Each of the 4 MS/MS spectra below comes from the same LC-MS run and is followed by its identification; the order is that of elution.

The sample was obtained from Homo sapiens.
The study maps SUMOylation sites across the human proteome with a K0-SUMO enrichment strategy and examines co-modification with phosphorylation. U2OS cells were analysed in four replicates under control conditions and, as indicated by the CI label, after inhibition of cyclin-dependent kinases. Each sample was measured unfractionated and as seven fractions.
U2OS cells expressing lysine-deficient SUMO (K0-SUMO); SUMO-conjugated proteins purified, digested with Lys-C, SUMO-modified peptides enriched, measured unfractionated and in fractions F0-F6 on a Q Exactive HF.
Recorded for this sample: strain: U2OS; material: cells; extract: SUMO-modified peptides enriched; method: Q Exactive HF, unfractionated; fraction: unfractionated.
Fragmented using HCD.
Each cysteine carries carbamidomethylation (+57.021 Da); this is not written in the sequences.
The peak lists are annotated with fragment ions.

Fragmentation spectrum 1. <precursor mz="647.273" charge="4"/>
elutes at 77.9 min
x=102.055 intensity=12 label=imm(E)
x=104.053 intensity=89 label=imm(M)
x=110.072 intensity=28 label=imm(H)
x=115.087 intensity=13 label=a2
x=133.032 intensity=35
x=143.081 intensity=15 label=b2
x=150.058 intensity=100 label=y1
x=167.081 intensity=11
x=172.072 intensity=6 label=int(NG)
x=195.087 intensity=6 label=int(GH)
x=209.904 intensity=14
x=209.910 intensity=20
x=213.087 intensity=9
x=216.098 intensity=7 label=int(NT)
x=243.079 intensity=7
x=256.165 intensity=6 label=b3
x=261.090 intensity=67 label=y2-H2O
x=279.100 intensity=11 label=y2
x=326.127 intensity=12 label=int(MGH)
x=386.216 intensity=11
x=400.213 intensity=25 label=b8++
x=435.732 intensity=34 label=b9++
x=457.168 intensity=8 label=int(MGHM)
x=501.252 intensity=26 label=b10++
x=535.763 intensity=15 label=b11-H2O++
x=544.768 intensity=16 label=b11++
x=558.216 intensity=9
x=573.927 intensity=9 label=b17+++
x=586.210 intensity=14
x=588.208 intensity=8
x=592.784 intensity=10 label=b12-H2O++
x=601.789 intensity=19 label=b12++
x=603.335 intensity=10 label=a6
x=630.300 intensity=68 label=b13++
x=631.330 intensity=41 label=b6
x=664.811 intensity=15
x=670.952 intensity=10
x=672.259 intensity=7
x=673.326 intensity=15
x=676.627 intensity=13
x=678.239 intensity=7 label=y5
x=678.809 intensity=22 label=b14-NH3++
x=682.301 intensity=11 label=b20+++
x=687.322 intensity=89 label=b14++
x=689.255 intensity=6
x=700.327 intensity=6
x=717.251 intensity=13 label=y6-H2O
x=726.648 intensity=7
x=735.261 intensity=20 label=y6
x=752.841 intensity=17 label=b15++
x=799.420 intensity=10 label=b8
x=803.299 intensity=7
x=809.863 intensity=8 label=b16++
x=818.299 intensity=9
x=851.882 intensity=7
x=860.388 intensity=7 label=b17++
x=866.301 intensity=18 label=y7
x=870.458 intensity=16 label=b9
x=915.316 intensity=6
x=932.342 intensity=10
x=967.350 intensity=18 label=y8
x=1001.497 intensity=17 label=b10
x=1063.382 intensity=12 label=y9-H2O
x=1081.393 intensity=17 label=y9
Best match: AALTHHPAAMSNGNMNTMGHMMEM with an M+1 precursor
Confidence: 90%
Formula: C103H165N33O33S6
Species: Homo sapiens

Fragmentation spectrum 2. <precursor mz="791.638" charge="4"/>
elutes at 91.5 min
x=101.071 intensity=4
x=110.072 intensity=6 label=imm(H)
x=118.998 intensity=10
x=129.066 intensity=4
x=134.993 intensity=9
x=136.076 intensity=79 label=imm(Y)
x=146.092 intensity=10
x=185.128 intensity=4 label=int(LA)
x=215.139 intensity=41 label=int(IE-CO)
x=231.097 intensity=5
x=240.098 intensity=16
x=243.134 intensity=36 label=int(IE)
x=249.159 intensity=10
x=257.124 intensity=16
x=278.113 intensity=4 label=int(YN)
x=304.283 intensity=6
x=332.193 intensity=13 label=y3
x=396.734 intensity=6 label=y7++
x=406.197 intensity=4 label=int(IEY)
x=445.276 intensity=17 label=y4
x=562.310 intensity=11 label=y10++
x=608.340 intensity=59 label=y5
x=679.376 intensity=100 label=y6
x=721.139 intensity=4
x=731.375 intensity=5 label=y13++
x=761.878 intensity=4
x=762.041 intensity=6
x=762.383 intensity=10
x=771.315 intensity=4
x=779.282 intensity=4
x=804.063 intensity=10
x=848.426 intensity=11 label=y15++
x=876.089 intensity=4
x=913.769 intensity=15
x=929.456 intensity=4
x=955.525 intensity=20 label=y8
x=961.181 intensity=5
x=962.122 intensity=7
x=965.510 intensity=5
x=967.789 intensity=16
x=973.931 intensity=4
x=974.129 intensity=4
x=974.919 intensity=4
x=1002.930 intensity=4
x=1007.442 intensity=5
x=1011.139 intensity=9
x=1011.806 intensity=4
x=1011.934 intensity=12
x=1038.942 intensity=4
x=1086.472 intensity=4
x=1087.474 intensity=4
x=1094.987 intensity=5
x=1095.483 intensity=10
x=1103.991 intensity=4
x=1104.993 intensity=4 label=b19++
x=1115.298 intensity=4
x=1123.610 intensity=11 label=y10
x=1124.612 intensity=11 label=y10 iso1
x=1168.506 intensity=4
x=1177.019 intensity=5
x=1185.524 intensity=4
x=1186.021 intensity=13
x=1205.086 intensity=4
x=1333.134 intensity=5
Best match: EAEKIEYNESM(ox)KAYHNSPAYLAYINAK
Confidence: 90%
Formula: C141H211N35O46S
Species: Homo sapiens

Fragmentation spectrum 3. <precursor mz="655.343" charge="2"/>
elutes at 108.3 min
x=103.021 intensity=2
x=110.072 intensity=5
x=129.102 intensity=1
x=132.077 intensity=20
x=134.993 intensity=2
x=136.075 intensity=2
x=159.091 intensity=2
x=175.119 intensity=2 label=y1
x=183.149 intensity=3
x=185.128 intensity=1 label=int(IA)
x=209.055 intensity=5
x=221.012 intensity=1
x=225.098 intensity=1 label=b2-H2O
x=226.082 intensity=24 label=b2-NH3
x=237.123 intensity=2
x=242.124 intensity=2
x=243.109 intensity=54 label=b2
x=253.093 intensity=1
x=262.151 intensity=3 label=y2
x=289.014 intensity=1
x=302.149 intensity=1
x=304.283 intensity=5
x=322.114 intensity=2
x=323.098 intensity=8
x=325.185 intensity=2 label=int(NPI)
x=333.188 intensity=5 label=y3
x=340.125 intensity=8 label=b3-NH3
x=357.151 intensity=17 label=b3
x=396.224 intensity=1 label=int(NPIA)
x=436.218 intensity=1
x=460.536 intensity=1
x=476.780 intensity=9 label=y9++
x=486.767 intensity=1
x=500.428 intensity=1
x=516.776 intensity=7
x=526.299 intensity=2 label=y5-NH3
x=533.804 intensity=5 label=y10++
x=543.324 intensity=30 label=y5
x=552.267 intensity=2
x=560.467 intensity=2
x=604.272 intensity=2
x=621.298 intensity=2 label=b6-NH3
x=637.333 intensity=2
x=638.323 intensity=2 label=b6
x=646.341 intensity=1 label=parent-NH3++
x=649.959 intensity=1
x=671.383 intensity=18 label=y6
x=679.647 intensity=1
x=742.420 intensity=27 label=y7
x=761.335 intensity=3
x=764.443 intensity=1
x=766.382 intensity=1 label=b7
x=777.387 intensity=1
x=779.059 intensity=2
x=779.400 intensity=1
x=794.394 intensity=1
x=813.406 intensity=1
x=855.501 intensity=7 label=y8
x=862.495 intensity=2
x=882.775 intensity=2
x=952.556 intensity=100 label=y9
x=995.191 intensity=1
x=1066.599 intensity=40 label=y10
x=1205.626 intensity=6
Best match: NQNPIAQPLASR with an M+1 precursor
Confidence: 90%
Formula: C55H93N19O18
Species: Homo sapiens

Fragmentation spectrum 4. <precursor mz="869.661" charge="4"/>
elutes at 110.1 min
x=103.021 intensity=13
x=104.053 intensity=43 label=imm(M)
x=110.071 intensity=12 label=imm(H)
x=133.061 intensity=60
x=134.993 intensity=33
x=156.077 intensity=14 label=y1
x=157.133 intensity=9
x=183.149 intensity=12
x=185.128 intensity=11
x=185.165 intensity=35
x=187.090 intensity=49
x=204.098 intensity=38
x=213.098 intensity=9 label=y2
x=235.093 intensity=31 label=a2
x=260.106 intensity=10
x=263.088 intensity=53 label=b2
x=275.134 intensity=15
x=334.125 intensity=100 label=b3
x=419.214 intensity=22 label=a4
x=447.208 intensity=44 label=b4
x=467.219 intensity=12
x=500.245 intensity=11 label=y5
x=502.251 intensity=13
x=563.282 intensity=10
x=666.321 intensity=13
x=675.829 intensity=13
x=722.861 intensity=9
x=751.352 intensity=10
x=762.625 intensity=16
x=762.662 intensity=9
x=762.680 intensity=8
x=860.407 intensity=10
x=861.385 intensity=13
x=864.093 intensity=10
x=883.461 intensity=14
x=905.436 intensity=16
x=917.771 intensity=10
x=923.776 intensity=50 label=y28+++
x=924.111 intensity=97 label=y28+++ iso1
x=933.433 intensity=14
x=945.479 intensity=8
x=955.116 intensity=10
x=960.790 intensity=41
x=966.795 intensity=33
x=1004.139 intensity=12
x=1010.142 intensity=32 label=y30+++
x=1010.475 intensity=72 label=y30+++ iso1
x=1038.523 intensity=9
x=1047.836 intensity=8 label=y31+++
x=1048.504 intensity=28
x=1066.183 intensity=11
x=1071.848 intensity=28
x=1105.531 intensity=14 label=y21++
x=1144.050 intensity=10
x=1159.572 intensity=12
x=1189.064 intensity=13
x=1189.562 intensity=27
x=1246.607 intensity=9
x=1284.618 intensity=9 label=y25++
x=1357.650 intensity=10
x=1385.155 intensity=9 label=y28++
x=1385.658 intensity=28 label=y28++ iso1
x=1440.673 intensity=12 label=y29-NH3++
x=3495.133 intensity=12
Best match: MMALMQGGSTGSLSLHNTFQHSSSGLQSVSSLGH with an M+1 precursor
Confidence: 85%
Formula: C144H232N44O50S3
Species: Homo sapiens